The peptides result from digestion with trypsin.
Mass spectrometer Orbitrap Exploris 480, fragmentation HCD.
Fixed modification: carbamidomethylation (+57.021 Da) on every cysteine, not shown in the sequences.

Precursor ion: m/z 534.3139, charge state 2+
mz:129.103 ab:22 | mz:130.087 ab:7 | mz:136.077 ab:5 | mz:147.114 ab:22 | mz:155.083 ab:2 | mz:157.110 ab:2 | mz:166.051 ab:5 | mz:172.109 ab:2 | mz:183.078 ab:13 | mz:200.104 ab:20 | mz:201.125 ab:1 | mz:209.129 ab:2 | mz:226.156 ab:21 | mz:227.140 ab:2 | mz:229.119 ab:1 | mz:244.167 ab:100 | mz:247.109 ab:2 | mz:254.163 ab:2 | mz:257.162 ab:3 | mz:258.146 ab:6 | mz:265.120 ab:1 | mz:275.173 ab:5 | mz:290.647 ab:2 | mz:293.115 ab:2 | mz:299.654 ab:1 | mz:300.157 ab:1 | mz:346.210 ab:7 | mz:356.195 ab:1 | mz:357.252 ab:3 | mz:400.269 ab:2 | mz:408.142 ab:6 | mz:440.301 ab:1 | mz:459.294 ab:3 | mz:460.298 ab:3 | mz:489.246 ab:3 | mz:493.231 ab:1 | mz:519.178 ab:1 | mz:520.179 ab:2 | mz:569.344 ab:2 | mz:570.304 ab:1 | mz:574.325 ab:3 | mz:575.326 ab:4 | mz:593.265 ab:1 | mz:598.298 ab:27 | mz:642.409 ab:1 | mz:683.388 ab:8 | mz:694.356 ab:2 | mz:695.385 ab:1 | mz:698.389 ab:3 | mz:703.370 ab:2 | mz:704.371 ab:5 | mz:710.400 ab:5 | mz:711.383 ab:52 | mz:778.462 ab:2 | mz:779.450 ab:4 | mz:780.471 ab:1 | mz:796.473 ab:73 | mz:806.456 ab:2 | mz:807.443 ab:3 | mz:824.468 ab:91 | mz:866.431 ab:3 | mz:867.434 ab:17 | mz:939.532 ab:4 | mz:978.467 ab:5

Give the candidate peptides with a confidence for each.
{"RPQSEIIPK": 0.99}

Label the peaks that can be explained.
y1-H2O (129.103), y1-NH3 (130.087), y1 (147.114), y2-H2O (226.156), y2-NH3 (227.140), y2 (244.167), b2 (254.163), b5-H2O++ (290.647), b5++ (299.654), b6++ (356.195), y3 (357.252), a5 (570.304), b5 (598.298), a6 (683.388), b6-NH3 (694.356), b6 (711.383), a7 (796.473), b7-H2O (806.456), b7-NH3 (807.443), b7 (824.468)

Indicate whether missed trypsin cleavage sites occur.
It has none.

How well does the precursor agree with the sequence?
The computed m/z is 534.3140; the error is therefore -0.2 ppm.

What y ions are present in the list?
y1, y2 and y3.

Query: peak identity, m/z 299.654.
At m/z 299.654: b5++, corresponding to the first 5 residues (RPQSE), charge 2+.